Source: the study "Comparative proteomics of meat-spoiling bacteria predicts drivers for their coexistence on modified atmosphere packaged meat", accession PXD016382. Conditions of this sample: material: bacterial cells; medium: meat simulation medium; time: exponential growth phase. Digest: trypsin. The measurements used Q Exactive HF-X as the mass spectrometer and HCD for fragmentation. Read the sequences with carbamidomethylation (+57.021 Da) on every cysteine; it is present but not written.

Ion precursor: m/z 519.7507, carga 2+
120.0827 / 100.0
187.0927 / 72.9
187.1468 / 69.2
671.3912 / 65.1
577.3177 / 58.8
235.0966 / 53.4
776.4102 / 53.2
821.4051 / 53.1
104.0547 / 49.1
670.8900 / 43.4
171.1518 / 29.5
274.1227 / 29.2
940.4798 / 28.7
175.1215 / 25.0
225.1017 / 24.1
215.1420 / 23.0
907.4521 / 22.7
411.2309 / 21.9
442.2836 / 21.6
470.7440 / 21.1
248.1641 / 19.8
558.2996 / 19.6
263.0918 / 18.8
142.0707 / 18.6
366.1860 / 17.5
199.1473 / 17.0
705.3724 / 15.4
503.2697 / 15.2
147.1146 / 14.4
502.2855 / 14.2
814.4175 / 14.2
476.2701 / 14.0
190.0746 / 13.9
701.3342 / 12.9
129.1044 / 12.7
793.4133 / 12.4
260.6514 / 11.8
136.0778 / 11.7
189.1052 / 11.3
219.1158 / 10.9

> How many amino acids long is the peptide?
Residues: 8.

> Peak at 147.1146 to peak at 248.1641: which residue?
Here the gap is 101.0495, a match for threonine (T) with its residue mass of 101.0477.

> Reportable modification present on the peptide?
No, none.

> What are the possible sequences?
- MMAFFYTK (0.99)

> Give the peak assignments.
120.0827 [imm F], 235.0966 [a2], 776.4102 [y6], 104.0547 [imm M], 907.4521 [y7], 411.2309 [y3], 248.1641 [y2], 558.2996 [y4], 263.0918 [b2], 366.1860 [int. AFF], 705.3724 [y5], 147.1146 [y1], 129.1044 [y1-18], 136.0778 [imm Y]

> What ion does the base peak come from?
The peak at m/z 120.0827 is the ion imm F, which here means the immonium ion of phenylalanine.

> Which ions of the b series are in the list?
b2.

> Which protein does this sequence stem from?
ATP phosphoribosyltransferase regulatory subunit (hisZ, A0A2X0QJT4, Brochothrix thermosphacta), residues 29 to 36.

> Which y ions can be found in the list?
y1, y2, y3, y4, y5, y6 and y7.